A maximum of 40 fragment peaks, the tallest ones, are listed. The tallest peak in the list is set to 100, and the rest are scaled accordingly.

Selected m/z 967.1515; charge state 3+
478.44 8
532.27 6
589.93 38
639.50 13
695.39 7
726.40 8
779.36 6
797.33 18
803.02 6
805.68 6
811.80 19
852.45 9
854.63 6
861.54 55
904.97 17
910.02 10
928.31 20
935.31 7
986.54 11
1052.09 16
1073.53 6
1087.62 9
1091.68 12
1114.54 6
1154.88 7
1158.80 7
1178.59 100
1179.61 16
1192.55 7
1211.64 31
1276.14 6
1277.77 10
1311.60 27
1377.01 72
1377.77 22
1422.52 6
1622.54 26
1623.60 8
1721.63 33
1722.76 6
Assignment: IISLADIAMYTDDAEVPLYDVLEAMK
Conf.: 90%
Modifications: none; Monoisotopic mass: 2898.4283 Da; Mass error: +1.5 ppm
Labelled peaks:
478.44 8 y4+
532.27 6 unassigned
589.93 38 y10++
639.50 13 y11++
695.39 7 unassigned
726.40 8 b7+
779.36 6 b8-H2O+
797.33 18 b8+ or y14++
803.02 6 b15-H2O++
805.68 6 unassigned
811.80 19 b15++
852.45 9 b16-H2O++
854.63 6 y15++
861.54 55 b16++
904.97 17 y16++
910.02 10 b17++
928.31 20 b9+
935.31 7 unassigned
986.54 11 y17++
1052.09 16 y18++
1073.53 6 b10-H2O+
1087.62 9 y19++
1091.68 12 b10+
1114.54 6 unassigned
1154.88 7 b21++
1158.80 7 unassigned
1178.59 100 y10+
1179.61 16 y10+ M+1
1192.55 7 b11+
1211.64 31 b22++
1276.14 6 b23++
1277.77 10 y11+
1311.60 27 b24++
1377.01 72 b25++
1377.77 22 unassigned
1422.52 6 b13+
1622.54 26 b15+
1623.60 8 b15+ M+1
1721.63 33 b16+
1722.76 6 b16+ M+1

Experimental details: Species sampled: Bacteroides thetaiotaomicron. Conditions of this sample: strain: 3731. Protease: trypsin. For these measurements the instrument was LTQ Orbitrap Classic and fragmentation was done by CID. Expect fragment mass errors of up to 0.5 m/z.